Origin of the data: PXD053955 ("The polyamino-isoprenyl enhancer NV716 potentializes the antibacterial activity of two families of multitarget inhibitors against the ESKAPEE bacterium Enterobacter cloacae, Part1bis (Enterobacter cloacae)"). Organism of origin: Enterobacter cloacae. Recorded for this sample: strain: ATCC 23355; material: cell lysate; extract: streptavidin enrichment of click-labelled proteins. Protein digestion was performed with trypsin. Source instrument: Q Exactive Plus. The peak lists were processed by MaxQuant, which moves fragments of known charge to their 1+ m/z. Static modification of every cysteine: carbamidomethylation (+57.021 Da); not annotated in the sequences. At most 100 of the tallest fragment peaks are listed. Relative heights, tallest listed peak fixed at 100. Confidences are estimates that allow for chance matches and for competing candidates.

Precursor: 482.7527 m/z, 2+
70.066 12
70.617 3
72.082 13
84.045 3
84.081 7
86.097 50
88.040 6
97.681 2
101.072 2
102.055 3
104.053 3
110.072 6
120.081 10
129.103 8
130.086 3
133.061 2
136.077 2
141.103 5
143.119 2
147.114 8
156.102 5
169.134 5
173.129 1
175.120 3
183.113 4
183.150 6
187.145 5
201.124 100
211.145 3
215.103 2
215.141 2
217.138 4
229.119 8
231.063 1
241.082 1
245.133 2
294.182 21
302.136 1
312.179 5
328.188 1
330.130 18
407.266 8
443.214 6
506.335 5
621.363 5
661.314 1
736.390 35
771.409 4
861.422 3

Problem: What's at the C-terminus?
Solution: Lysine [K].

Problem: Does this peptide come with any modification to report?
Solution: Nope.

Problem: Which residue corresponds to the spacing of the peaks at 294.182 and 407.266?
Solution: The observed gap, 113.084, agrees with the residue mass of leucine or isoleucine (L/I), 113.084.

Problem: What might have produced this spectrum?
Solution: DIDDVLFK
How sure: 0.99
Other possibilities: none

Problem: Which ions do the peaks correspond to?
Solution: 147.114 y1+; 294.182 y2+; 407.266 y3+; 506.335 y4+; 621.363 y5+; 736.390 y6+; 229.119 b2+; 129.103 y1-H2O+; 130.086 y1-NH3+; 88.040 a1+; 201.124 a2+; 215.103 internal DV; 231.063 internal DD; 328.188 internal DVL; 330.130 internal DDV; 443.214 internal IDDV; 72.082 imm(V); 84.081 imm(K-NH3); 86.097 imm(L/I); 120.081 imm(F)